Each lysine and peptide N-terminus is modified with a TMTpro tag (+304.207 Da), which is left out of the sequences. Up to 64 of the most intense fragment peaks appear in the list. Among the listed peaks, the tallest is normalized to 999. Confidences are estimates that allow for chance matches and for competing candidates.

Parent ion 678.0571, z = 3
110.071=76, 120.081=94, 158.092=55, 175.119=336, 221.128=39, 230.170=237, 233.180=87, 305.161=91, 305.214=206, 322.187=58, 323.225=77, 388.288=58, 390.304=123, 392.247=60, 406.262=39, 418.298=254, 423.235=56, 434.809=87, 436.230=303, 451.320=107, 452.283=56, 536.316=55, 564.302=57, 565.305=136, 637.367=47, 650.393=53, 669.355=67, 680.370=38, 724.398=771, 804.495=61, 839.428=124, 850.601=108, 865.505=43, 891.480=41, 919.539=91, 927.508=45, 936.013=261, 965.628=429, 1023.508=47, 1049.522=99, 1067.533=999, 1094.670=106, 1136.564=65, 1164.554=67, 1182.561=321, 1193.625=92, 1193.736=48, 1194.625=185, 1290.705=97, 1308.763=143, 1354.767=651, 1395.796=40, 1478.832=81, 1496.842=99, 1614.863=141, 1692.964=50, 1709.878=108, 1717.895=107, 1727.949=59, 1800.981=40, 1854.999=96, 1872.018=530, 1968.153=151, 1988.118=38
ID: IKN(deam)EVDSTLTFR (99%)
Chemical formula: C78[13C]14H152N18[15N]4O28
Calculated mass: 2031.1498 Da
Precursor mass error: -0.1 ppm
Intensity explained: 53%
Backbone bonds with an ion: 11 of 11
Precursor neutral mass: 2031.149 Da
Residues the ladder does not order: none
Fragment matches:
ion	m/z
y1 +R	175.119
y2 +F	322.187
y3 +T	423.235
y4 +L	536.316
y5 +T	637.367
y6 +S	724.398
y7 +D	839.428
y9 +EV	1067.533
y10 +N(deam)	1182.561
y11 +K	1614.863
b1 +I	418.298
b2 +K	850.601
b3 +N(deam)	965.628
b4 +E	1094.670
b5 +V	1193.736
b6 +D	1308.763
b7 +S	1395.796
b8 +T	1496.842
y1-NH3	158.092
y2-NH3	305.161
y9-H2O	1049.522
y10-H2O	1164.554
b8-H2O	1478.832
b10-H2O	1692.964
a1	390.304
immonium F	120.081
cleaved tag	305.214

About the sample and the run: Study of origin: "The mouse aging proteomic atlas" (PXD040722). organism=Mus musculus. Recorded for this sample: strain: C57BL/6J; genotype: wild type; mixed in run: ages 6, 15, 24 and 30 months. Protease used: trypsin. Source instrument: Orbitrap Fusion Lumos.